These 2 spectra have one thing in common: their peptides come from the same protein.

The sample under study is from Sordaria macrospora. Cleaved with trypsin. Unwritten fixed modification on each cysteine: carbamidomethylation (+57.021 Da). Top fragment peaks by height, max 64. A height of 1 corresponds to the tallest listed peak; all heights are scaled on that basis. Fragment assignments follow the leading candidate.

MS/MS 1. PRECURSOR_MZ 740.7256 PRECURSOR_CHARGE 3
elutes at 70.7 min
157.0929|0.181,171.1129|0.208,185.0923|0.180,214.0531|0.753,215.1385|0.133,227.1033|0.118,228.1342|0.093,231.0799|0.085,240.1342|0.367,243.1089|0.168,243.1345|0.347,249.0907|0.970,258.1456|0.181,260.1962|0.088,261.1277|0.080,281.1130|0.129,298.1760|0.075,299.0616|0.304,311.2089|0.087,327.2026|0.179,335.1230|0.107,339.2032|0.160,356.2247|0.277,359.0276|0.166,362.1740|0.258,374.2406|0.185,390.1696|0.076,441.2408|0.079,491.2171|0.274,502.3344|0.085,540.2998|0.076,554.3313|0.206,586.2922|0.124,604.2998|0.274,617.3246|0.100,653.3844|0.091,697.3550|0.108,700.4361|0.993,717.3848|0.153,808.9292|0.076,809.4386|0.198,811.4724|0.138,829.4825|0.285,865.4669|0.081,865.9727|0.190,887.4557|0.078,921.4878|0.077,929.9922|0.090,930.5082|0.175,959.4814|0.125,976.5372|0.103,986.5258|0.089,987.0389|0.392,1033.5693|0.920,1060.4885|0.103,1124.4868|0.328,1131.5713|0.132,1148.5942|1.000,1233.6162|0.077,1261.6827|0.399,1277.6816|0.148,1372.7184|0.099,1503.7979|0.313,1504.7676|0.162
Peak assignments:
* 260.1962 = y2
* 374.2406 = y3
* 502.3344 = y4
* 700.4361 = y6
* 829.4825 = y7
* 976.5372 = y8
* 1033.5693 = y9
* 1148.5942 = y10
* 1261.6827 = y11
* 1503.7979 = y13
* 808.9292 = y14 2+
* 865.4669 = y15 2+
* 929.9922 = y16 2+
* 986.5258 = y17 2+
* 249.0907 = b2
* 362.1740 = b3
* 491.2171 = b4
* 604.2998 = b5
* 717.3848 = b6
* 959.4814 = b8
* 811.4724 = y7-H2O
* 1131.5713 = y10-NH3
* 1372.7184 = y12-NH3
* 921.4878 = y16-NH3 2+
* 185.0923 = b2-CH4SO
* 231.0799 = b2-H2O
* 298.1760 = b3-CH4SO
* 540.2998 = b5-CH4SO
* 586.2922 = b5-H2O
* 653.3844 = b6-CH4SO
* 215.1385 = int LE-CO
* 227.1033 = int EP
* 228.1342 = int LN
* 243.1089 = int NQ
* 243.1345 = int LE
* 261.1277 = int M[+15.9949]L
* 327.2026 = int PTK
* 390.1696 = int M[+15.9949]LE
* 554.3313 = int PTKNI
Peptide: TM[+15.9949]LELLNQLDGFEPTKNIK [secure]

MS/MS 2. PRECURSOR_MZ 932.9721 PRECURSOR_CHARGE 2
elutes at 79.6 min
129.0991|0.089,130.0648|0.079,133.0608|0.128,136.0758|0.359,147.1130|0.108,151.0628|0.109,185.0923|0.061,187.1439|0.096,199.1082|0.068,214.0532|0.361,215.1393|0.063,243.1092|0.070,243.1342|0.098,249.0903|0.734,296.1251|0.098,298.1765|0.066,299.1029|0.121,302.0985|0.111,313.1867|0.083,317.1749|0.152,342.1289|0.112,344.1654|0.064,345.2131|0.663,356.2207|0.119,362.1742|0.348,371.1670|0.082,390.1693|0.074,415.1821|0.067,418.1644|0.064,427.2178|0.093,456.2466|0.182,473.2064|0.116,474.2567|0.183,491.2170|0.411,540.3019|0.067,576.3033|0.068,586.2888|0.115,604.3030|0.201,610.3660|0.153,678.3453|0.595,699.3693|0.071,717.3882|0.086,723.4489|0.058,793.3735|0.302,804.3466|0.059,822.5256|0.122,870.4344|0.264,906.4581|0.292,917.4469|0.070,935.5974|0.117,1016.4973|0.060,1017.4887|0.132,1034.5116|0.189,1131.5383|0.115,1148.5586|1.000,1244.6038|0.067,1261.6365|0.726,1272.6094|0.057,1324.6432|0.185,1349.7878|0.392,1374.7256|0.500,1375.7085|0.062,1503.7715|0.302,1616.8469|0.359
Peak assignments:
* 147.1130 = y1
* 345.2131 = y3
* 474.2567 = y4
* 678.3453 = y6
* 793.3735 = y7
* 906.4581 = y8
* 1034.5116 = y9
* 1148.5586 = y10
* 1261.6365 = y11
* 1374.7256 = y12
* 1503.7715 = y13
* 1616.8469 = y14
* 249.0903 = b2
* 362.1742 = b3
* 491.2170 = b4
* 604.3030 = b5
* 717.3882 = b6
* 456.2466 = y4-H2O
* 1016.4973 = y9-H2O
* 1017.4887 = y9-NH3
* 1131.5383 = y10-NH3
* 185.0923 = b2-CH4SO
* 298.1765 = b3-CH4SO
* 344.1654 = b3-H2O
* 427.2178 = b4-CH4SO
* 473.2064 = b4-H2O
* 540.3019 = b5-CH4SO
* 586.2888 = b5-H2O
* 699.3693 = b6-H2O
* 576.3033 = a5
* 199.1082 = int PT
* 215.1393 = int LE-CO
* 243.1092 = int NQ
* 243.1342 = int LE
* 356.2207 = int LEL
* 390.1693 = int M[+15.9949]LE
Peptide: TM[+15.9949]LELLNQLDGFEPTK [secure]

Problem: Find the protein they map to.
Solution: 26S proteasome regulatory subunit 8 homolog (SMACR_04125, A0A8S8ZHT0).

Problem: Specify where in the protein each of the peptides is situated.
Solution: TMLELLNQLDGFEPTK (255-270), TMLELLNQLDGFEPTKNIK (255-273).

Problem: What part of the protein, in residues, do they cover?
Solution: 5% coverage, from 19 of 389 residues.